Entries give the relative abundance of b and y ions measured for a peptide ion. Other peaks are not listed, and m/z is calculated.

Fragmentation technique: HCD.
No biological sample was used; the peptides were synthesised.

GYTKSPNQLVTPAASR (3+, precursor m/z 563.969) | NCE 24
175.119 <15> [y1]
221.092 <88> [b2]
251.143 <250> [y5++]
301.666 <191> [y6++]
322.140 <44> [b3]
333.188 <15> [y3]
374.685 <29> [b7++]
404.225 <29> [y4]
438.714 <279> [b8++]
450.235 <29> [b4]
495.256 <279> [b9++]
501.278 <794> [y5]
537.267 <44> [b5]
544.790 <88> [b10++]
577.320 <29> [y11++]
595.314 <206> [b11++]
602.326 <1000> [y6]
620.836 <29> [y12++]
684.883 <44> [y13++]
701.394 <662> [y7]
735.407 <279> [y14++]
748.362 <88> [b7]
814.478 <132> [y8]
876.421 <294> [b8]
989.505 <147> [b9]
1088.573 <59> [b10]
1189.621 <29> [b11]

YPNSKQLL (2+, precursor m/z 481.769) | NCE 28
132.102 <190> [y1]
245.186 <70> [y2]
261.123 <90> [b2]
351.711 <40> [y6++]
359.680 <20> [b6++]
375.166 <20> [b3]
400.237 <1000> [y7++]
416.222 <190> [b7++]
501.340 <40> [y4]
588.372 <80> [y5]
590.293 <80> [b5]
702.414 <240> [y6]
718.352 <110> [b6]
799.467 <290> [y7]
831.436 <80> [b7]

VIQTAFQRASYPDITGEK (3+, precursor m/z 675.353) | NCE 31
147.113 <140> [y1]
213.160 <290> [b2]
276.155 <40> [y2]
333.177 <190> [y3]
341.218 <90> [b3]
380.198 <90> [y7++]
434.225 <210> [y4]
442.266 <20> [b4]
461.729 <10> [y8++]
547.309 <240> [y5]
618.815 <50> [y11++]
662.336 <50> [y6]
682.844 <70> [y12++]
756.378 <250> [y13++]
759.388 <350> [y7]
791.897 <300> [y14++]
842.420 <730> [y15++]
906.450 <1000> [y16++]
922.452 <40> [y8]
962.992 <80> [y17++]
1009.484 <50> [y9]
1080.521 <20> [y10]
1236.622 <10> [y11]

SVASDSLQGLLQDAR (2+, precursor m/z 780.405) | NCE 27
175.119 <70> [y1]
187.108 <350> [b2]
246.156 <210> [y2]
258.145 <170> [b3]
345.177 <60> [b4]
361.183 <180> [y3]
450.749 <20> [y8++]
460.204 <80> [b5]
489.242 <300> [y4]
507.291 <20> [y9++]
547.236 <70> [b6]
550.807 <20> [y10++]
602.326 <410> [y5]
608.320 <10> [y11++]
651.836 <40> [y12++]
660.320 <50> [b7]
687.355 <120> [y13++]
715.410 <140> [y6]
772.431 <1000> [y7]
788.378 <70> [b8]
845.400 <40> [b9]
900.490 <720> [y8]
958.484 <50> [b10]
1013.574 <250> [y9]
1071.568 <20> [b11]
1100.606 <300> [y10]
1199.627 <20> [b12]
1215.633 <220> [y11]
1302.665 <260> [y12]
1314.654 <10> [b13]
1373.702 <240> [y13]

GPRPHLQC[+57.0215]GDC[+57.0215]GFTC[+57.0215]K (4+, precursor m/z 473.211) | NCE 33
147.113 <250> [y1]
155.081 <30> [b2]
204.599 <30> [y3++]
273.151 <90> [b5++]
278.133 <80> [y4++]
307.143 <540> [y2]
311.183 <190> [b3]
329.693 <90> [b6++]
386.659 <40> [y6++]
393.722 <420> [b7++]
408.191 <1000> [y3]
473.737 <400> [b8++]
502.248 <300> [b9++]
545.294 <350> [b5]
555.260 <380> [y4]
559.762 <900> [b10++]
612.281 <490> [y5]
639.777 <40> [b11++]
658.378 <310> [b6]
668.288 <190> [b12++]
772.312 <50> [y6]
786.437 <200> [b7]
1118.516 <20> [b10]

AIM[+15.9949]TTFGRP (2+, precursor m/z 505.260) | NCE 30
185.128 <430> [b2]
289.158 <40> [y5++]
332.164 <290> [b3]
413.200 <320> [y7++]
433.212 <40> [b4]
469.742 <80> [y8++]
577.309 <610> [y5]
678.357 <1000> [y6]
825.392 <680> [y7]

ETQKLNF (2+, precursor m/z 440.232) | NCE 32
166.086 <1000> [y1]
231.098 <60> [b2]
244.129 <100> [b4++]
280.129 <240> [y2]
375.711 <40> [y6++]
521.308 <370> [y4]
600.335 <80> [b5]
649.367 <220> [y5]
714.378 <90> [b6]
750.414 <50> [y6]